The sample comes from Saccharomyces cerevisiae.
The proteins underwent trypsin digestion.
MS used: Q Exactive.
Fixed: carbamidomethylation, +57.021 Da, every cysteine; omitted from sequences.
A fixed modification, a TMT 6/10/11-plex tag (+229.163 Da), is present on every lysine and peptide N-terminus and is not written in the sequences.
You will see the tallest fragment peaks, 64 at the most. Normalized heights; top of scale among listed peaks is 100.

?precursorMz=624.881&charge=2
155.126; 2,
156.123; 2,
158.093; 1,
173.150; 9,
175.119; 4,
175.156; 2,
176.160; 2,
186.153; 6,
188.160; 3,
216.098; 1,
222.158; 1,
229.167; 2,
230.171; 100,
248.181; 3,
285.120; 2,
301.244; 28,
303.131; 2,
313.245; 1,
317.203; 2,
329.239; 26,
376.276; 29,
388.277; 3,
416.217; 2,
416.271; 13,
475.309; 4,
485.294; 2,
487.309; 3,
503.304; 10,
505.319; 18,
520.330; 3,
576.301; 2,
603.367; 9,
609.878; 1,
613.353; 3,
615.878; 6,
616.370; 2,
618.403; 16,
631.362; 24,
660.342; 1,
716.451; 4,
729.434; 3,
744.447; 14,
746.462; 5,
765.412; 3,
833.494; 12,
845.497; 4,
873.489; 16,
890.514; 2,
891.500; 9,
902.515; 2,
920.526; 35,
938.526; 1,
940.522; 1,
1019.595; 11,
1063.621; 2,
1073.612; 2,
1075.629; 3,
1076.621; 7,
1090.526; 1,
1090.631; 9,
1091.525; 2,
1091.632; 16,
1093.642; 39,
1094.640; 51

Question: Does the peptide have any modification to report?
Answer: Modifications to report: none.

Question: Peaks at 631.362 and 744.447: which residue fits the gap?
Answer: Here the gap is 113.085, a match for leucine or isoleucine (L/I) with its residue mass of 113.084.

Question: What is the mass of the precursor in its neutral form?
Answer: From (m/z − 1.00728) × 2 we get 1247.747 Da.

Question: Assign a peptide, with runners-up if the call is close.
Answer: {"VSSQLEK": "99%"}

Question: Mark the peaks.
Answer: 376.276 = y1 +K, 505.319 = y2 +E, 618.403 = y3 +L, 746.462 = y4 +Q, 833.494 = y5 +S, 920.526 = y6 +S, 329.239 = b1 +V, 416.271 = b2 +S, 503.304 = b3 +S, 631.362 = b4 +Q, 744.447 = b5 +L, 873.489 = b6 +E, 487.309 = y2-H2O, 729.434 = y4-NH3, 902.515 = y6-H2O, 485.294 = b3-H2O, 613.353 = b4-H2O, 301.244 = a1, 388.277 = a2, 475.309 = a3, 603.367 = a4, 716.451 = a5, 845.497 = a6, 615.878 = prec-H2O²⁺, 616.370 = prec-NH3²⁺, 216.098 = int SQ, 285.120 = int SSQ-H2O, 303.131 = int SSQ, 416.217 = int SSQL, 230.171 = intact tag

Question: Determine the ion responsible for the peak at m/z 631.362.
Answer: Identity of m/z 631.362: b4 - the first 4 residues (VSSQ), charge 1+.

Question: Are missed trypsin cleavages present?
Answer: No missed sites.